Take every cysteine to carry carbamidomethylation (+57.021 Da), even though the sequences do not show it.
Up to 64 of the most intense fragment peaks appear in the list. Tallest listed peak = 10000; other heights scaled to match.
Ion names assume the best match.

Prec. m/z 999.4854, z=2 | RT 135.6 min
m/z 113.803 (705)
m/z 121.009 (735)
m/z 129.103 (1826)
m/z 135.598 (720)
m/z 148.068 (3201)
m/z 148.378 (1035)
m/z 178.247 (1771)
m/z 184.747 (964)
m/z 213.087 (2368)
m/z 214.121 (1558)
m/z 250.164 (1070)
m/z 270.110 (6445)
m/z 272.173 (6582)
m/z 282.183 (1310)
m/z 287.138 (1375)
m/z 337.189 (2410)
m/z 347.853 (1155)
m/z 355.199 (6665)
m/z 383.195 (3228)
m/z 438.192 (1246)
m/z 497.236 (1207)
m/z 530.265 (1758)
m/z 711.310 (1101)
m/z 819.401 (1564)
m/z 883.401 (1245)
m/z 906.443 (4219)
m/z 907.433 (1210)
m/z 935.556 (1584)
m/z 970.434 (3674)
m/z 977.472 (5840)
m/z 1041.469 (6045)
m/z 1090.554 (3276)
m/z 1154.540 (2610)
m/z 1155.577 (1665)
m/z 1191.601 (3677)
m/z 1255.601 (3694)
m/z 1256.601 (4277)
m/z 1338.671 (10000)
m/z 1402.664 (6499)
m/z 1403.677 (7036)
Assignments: b2 214.121, internal-PDG 270.110, y2 272.173, internal-PDGI 383.195, internal-PDGIF 530.265, y5 711.310, y7-CH4SO 819.401, y7 883.401, y8 970.434, y9-CH4SO 977.472, y9 1041.469, y10-CH4SO 1090.554, y10 1154.540, y11-CH4SO 1191.601, y11 1255.601, y11 isotope 1256.601, y12-CH4SO 1338.671, y12 1402.664, y12 isotope 1403.677
Sequences that fit:
1. VNPDGIFTIASATM[+15.9949]YEPR [0.99]
Mods: oxidation on M14
Molecular formula: C88H136N22O29S
Monoisotopic mass: 1996.9564 Da
Precursor error: -0.1 ppm
Share of listed intensity explained: 68%
Cleavages seen: 9 of 17
Observed mass: 1996.956 Da

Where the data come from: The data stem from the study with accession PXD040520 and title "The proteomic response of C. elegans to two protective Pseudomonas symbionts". The origin of the sample is Caenorhabditis elegans. The sample: material: whole body; genotype: wild type; treatment: Pseudomonas lurida MYb11; time: 12 h post L4 (young adult); medium: peptone-free medium plates. The digesting enzyme was trypsin. Measured on Orbitrap Fusion Lumos (HCD).